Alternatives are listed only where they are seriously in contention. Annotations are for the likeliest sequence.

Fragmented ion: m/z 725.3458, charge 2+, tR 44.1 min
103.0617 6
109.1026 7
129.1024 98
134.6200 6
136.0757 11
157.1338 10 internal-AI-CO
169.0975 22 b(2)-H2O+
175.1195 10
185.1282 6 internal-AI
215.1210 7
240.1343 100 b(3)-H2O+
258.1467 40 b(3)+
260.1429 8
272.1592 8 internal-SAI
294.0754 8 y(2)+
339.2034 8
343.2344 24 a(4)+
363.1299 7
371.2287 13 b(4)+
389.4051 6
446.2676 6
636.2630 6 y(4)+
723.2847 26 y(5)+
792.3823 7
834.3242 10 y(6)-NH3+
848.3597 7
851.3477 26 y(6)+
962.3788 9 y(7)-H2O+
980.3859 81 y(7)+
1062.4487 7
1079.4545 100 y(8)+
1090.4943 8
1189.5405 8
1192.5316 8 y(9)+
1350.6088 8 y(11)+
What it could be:
- VSAIVEQSWRDC[Carbamidomethyl] [very high, 99%]
Modifications: carbamidomethylation on C12
Elemental formula: C61H96N18O21S
Calculated mass: 1448.6718 Da
Backbone bonds with an ion: 8 of 11
Source protein: Ubiquitin-conjugating enzyme E2 A (UBE2A, P49459)
Species: Homo sapiens

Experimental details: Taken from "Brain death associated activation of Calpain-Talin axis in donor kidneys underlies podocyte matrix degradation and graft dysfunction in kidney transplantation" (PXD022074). The sample originates from Homo sapiens. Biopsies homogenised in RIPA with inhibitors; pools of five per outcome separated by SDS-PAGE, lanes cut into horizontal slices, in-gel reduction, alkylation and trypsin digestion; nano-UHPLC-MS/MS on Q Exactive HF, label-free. Conditions of this sample: run type: fraction series; material: kidney cortex biopsy, pooled; fraction: gel slice 22. Protease: trypsin. The measurements were made on Q Exactive HF.